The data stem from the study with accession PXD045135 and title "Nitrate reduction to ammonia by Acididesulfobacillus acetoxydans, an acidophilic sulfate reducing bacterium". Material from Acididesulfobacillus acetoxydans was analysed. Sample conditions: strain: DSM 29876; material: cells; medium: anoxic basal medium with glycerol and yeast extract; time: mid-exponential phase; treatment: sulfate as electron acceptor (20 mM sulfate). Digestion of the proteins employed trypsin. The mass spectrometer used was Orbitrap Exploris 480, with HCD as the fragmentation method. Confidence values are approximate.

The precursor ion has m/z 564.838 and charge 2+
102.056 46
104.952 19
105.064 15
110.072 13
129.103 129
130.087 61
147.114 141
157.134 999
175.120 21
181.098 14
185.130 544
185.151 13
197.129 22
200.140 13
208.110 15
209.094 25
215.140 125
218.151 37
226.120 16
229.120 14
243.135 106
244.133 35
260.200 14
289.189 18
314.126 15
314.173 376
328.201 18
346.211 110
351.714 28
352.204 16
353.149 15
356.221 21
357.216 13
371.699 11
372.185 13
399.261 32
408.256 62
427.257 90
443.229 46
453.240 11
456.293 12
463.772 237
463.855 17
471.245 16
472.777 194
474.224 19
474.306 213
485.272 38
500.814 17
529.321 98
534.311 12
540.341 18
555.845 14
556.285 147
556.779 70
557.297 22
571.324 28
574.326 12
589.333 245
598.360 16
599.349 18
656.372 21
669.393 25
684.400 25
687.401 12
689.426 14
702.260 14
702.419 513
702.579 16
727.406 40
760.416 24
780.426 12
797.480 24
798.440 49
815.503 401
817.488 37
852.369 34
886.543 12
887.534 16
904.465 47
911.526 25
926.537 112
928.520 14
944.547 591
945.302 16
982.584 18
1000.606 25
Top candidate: AIEIIDKGAAK
Reliability: 99%
Molecular formula: C50H89N13O16
Monoisotopic mass: 1127.6550 Da
Explained intensity: 82%
From protein: Mannose-1-phosphate guanyltransferase (DEACI_2049, A0A8S0WA67)
Position in protein: 18-28
Organism: Acididesulfobacillus acetoxydans
Stretches of unproven order: none
Marked peaks:
ion	m/z
E immonium	102.056
y1-H2O	129.103
y1-NH3	130.087
y1	147.114
a2	157.134
b2	185.130
y2-H2O	200.140
internal IE-CO	215.140
y2	218.151
internal ID	229.120
internal IE	243.135
internal DK	244.133
y3	289.189
b3	314.173
y4-H2O	328.201
y4	346.211
y7++	351.714
internal IEI	356.221
internal IDK	357.216
a4	399.261
y8++	408.256
b4	427.257
y9-H2O++	463.772
internal EIID	471.245
y9++	472.777
y5	474.306
y10++	529.321
b5	540.341
y6-H2O	571.324
y6	589.333
y7	702.419
y8	815.503
b9	911.526
y9-H2O	926.537
y9	944.547